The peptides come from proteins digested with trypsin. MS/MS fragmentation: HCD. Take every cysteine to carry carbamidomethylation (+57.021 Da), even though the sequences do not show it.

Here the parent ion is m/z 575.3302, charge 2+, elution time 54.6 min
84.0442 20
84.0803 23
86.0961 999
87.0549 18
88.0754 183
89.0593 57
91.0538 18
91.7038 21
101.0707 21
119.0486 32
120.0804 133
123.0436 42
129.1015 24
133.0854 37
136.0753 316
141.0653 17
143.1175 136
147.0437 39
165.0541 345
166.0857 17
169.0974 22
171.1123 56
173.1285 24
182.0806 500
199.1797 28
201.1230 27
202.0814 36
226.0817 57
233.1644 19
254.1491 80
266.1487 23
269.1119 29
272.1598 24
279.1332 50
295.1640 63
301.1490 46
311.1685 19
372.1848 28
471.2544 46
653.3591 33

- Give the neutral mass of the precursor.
  Subtract 1.00728 from the m/z and multiply the result by 2: 1148.646 Da.

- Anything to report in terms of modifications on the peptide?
  No, none.

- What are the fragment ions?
  y1 +Y	182.0806
y2 +I	295.1640
b2 +AV	171.1123
b4 +SN	372.1848
b5 +V	471.2544
a2	143.1175
int(SL-28)	173.1285
int(SL)	201.1230
int(SN)	202.0814
int(IAS-18)	254.1491
int(IAS)	272.1598
int(VSN)	301.1490
imm. L/I	86.0961
imm. N	87.0549
imm. Y	136.0753

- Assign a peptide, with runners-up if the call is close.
  AVSNVIASLIY
Chance of being right: 0.99

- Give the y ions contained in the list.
  y1 and y2.

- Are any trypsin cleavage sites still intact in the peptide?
  No missed cleavages.